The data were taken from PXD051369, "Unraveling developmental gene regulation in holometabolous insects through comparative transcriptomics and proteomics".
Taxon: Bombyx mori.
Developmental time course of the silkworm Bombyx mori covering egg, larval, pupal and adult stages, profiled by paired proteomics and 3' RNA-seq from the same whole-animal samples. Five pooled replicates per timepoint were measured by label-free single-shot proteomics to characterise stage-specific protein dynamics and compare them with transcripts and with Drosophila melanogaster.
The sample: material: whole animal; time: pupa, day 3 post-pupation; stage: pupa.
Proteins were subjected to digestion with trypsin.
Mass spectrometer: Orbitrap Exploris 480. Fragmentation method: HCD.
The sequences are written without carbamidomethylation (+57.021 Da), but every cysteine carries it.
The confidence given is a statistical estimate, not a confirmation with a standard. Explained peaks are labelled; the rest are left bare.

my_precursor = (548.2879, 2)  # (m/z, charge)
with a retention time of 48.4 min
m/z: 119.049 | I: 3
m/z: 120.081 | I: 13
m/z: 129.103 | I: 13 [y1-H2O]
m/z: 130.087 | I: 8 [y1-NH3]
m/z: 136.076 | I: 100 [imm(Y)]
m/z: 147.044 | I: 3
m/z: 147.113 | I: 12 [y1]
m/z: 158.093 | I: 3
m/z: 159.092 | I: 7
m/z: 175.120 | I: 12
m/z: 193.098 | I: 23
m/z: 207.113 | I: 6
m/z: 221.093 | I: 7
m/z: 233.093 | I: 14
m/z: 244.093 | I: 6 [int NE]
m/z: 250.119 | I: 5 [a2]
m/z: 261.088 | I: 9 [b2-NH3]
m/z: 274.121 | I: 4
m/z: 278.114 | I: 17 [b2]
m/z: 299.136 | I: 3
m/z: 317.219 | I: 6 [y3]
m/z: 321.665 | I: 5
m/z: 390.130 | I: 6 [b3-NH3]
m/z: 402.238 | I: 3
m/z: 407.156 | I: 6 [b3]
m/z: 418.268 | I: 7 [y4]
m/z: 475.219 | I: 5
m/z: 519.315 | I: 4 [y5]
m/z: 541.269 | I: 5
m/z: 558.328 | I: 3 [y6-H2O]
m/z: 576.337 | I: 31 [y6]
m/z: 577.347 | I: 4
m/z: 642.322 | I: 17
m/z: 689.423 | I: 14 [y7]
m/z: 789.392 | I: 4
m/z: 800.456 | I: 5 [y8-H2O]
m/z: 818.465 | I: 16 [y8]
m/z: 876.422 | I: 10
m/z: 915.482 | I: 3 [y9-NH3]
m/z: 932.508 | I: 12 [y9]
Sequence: YNELGTTGIK (0.99)
Modifications: none | Calculated monoisotopic mass: 1094.5608 Da | Error: +0.4 ppm | Intensity explained: 65% | Order not shown by the fragments: G8-I9